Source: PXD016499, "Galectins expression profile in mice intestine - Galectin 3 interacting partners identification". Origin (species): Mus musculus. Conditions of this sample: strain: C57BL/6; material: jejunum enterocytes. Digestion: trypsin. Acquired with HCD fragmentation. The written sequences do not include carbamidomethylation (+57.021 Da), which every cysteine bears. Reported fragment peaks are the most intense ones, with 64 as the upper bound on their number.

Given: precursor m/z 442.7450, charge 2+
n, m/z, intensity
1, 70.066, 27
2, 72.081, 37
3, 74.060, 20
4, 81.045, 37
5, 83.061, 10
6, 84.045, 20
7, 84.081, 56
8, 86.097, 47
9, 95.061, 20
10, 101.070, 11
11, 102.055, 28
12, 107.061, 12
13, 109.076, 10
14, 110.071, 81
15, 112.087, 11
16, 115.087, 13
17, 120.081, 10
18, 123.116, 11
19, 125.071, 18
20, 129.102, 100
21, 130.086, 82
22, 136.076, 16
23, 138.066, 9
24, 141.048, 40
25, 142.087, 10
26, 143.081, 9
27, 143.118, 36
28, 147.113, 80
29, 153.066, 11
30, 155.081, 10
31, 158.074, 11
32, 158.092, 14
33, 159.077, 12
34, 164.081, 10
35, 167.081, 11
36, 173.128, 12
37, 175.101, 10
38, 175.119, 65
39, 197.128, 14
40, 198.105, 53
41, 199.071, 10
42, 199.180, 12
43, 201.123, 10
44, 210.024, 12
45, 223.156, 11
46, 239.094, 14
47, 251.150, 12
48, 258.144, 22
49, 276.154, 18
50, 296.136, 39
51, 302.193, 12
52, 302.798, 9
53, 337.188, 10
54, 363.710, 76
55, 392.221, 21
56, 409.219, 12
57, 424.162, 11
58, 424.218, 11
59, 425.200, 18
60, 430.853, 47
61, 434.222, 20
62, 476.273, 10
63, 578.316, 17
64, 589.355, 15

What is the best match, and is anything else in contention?
TGHITVEK, probability 99%

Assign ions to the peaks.
129.10 is y1-H2O, 130.09 is y1-NH3, 110.07 is imm. H, 147.11 is y1, 363.71 is y6(2+), 84.08 is imm. K-NH3, 86.10 is imm. L/I, 296.14 is b3, 72.08 is imm. V, 102.06 is imm. E, 258.14 is y2-H2O, 392.22 is y7(2+), 74.06 is a1, 84.05 is imm. E-H2O, 276.15 is y2, 589.36 is y5, 409.22 is b4, 159.08 is b2, 476.27 is y4